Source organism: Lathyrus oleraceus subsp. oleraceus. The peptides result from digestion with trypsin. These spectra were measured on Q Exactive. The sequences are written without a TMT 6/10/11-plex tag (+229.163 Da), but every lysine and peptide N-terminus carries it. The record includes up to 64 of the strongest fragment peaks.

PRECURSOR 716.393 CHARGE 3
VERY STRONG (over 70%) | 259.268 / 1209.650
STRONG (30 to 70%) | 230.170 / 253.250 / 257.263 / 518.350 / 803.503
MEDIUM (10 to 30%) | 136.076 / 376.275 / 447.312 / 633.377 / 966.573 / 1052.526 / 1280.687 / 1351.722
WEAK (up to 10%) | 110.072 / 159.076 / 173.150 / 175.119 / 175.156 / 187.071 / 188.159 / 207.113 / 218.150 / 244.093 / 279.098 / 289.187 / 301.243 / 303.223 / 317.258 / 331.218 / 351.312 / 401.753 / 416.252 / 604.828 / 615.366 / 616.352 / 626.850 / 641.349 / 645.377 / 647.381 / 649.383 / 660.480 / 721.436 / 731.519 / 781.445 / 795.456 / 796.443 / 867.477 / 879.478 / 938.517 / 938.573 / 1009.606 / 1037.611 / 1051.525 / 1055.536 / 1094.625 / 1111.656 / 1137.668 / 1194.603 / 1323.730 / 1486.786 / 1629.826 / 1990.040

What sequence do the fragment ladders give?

From precursor m/z 716.393 and charge 3+, the neutral mass comes to 2146.157 Da.

y fragments, read from the C-terminus, starting with one water and one proton (19.018):
y1 376.275: +357.257 = K(+229.16)
y2 447.312: +71.037 = A
y3 518.350: +71.038 = A
y4 633.377: +115.027 = maybe D
y5 796.443: +163.066 = Y
y6 867.477: +71.034 = A
y7 938.517: +71.040 = A
MH+ exceeds the last y ion by 1208.65, corresponding to residues left unassigned

b ions: N-terminus first, starting mass one proton (1.007):
b1 331.218: +330.211 = T with the terminal +229.16
b3 803.503: +472.285 = a gap that could be D + K(+229.16)
b4 966.573: +163.070 = Y
b5 1037.611: +71.038 = A
b6 1094.625: +57.014 = G
b7 1209.650: +115.025 = D
b8 1280.687: +71.037 = A
b9 1351.722: +71.035 = A
b11 1629.826: +278.104 = a gap that could be D + Y, or F + M
Subtracting water and the last b ion from MH+: 499.33 = residues left unassigned

That gives T[472.285]YAGDAAY[115.027]AAK; these steps do not settle the rest.

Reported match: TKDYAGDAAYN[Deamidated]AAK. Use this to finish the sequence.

472.285: K[TMT6plex]D, 472.285 by calculation
115.027: N[Deamidated], 115.027 by calculation
The whole peptide comes to 2146.151 Da, against 2146.157 measured.

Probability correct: 0.99
Explained peaks:
mz,ion
1209.650,b7
803.503,b3
518.350,y3
230.170,cleaved tag
1280.687,b8
633.377,y4
376.275,y1
447.312,y2
1351.722,b9
966.573,b4
136.076,Y immonium
1037.611,b5
796.443,y5
1009.606,a5
1094.625,b6
1323.730,a9
938.573,a4
867.477,y6
1629.826,b11
616.352,y4-NH3
660.480,a2
331.218,b1
303.223,a1
159.076,DA-CO internal
938.517,y7
615.366,y4-H2O
187.071,DA internal
279.098,DY internal
244.093,AGD internal